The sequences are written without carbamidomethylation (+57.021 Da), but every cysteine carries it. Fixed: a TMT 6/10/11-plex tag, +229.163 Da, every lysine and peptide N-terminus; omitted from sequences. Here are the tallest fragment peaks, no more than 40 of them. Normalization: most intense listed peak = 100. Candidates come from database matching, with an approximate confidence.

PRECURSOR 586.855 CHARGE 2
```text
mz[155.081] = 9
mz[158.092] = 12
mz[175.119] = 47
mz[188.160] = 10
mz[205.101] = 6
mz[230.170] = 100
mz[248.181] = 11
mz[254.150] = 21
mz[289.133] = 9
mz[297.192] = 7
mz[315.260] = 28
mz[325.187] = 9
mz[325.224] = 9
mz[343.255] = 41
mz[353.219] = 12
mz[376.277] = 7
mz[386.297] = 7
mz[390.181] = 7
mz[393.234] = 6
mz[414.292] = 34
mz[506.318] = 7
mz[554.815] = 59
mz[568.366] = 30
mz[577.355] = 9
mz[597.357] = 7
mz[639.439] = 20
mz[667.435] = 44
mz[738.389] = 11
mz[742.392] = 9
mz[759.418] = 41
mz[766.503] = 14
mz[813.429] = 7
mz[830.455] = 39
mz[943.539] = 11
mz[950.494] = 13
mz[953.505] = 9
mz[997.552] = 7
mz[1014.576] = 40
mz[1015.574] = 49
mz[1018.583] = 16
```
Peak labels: y1 at 175.119, y7 at 759.418, y8 at 830.455, b1 at 343.255, b2 at 414.292, b4 at 568.366, b5 at 667.435, b6 at 766.503, y1-NH3 at 158.092, y2-NH3 at 289.133, y3-NH3 at 390.181, y7-NH3 at 742.392, y8-NH3 at 813.429, a1 at 315.260, a2 at 386.297, a5 at 639.439, PG internal at 155.081, PGV internal at 254.150, APGV internal at 325.187, PGVV internal at 353.219, intact tag at 230.170
Sequence: IAPGVVTMR
Reliability: very high
Chemical formula: C49[13C]4H94N13[15N]O13S
Calculated monoisotopic mass: 1171.6950 Da
Bond coverage: 6 of 8
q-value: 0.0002
Protein: Deubiquitinating protein VCPIP1 (Vcpip1, Q8CF97)
Location: 1083-1091
Observed mass: 1171.695 Da

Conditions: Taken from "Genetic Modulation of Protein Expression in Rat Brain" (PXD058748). Taxon: Rattus norvegicus. Conditions of this sample: material: whole brain. Digestion enzyme: trypsin. For these measurements the instrument was Orbitrap Fusion and fragmentation was done by HCD.